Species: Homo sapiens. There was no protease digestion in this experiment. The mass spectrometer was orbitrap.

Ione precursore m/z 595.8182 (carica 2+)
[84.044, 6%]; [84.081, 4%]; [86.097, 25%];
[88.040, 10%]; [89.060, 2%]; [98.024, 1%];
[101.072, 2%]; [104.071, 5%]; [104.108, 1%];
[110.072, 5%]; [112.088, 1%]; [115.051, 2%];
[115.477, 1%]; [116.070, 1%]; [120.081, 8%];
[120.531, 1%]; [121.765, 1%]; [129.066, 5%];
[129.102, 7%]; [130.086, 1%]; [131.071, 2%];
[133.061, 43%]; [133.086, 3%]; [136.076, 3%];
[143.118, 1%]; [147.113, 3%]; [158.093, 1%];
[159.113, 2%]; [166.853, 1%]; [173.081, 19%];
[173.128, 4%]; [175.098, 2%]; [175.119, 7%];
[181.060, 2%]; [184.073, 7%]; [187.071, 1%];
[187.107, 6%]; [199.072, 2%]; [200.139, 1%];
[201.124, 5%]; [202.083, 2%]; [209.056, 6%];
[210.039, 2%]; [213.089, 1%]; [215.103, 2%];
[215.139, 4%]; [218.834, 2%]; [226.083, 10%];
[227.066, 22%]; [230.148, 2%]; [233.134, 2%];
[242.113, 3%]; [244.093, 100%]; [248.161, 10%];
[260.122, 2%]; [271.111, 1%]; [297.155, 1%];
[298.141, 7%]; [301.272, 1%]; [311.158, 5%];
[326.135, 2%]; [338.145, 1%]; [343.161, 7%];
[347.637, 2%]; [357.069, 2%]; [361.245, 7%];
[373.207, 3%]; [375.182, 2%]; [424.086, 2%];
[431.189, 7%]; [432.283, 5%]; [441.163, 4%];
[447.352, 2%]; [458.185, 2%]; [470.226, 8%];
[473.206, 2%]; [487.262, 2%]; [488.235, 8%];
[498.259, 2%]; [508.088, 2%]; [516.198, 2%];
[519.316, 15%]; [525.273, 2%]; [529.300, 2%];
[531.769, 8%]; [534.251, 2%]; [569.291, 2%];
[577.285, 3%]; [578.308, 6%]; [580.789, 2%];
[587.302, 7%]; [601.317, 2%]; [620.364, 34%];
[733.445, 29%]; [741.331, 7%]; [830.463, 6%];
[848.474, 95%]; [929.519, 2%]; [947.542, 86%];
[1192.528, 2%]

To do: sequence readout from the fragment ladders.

The precursor's neutral mass is 1189.622 Da, given m/z 595.8182 and charge 2+.

y series, read from the C-terminus, starting from water plus a proton (19.018):
y1 147.113: +128.095 = K
y2 248.161: +101.048 = T
y3 361.245: +113.084 = L/I
y4 432.283: +71.038 = A
y5 519.316: +87.033 = S
y6 620.364: +101.048 = T
y7 733.445: +113.081 = L/I
y8 848.474: +115.029 = D
y9 947.542: +99.068 = V
Step from the final y ion to the whole peptide (MH+): 243.09 = possibly D + Q, or E + N, or G + W (order not shown)

From the N-terminus, the b series, with one proton (1.007) as its origin:
b2 244.093: +243.086 = possibly D + Q, or E + N, or G + W (order not shown)
b3 343.161: +99.068 = V
b4 458.185: +115.024 = D

These steps get as far as [243.086 Da]VDLTSALTK, leaving the gaps open. Read L as L or I.

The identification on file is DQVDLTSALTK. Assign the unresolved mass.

243.086 = DQ (calculated 243.086)
The whole peptide comes to 1189.619 Da, against 1189.622 measured.

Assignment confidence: 99%
What each peak is: 84.044 Imm-Q-NH3; 84.081 Imm-K-NH3; 86.097 Imm-L/I; 88.040 a1; 101.072 Imm-Q; 129.102 y1-H2O; 130.086 y1-NH3; 147.113 y1; 187.107 int. VD-CO; 215.103 int. VD; 215.139 int. LT; 226.083 b2-H2O; 227.066 b2-NH3; 230.148 y2-H2O; 242.113 int. TSA-H2O; 244.093 b2; 248.161 y2; 260.122 int. TSA; 326.135 b3-NH3; 343.161 b3; 361.245 y3; 373.207 int. LTSA; 432.283 y4; 441.163 b4-NH3; 458.185 b4; 519.316 y5; 529.300 y10-H2O^2+; 587.302 prec-NH3^2+; 620.364 y6; 733.445 y7; 830.463 y8-H2O; 848.474 y8; 947.542 y9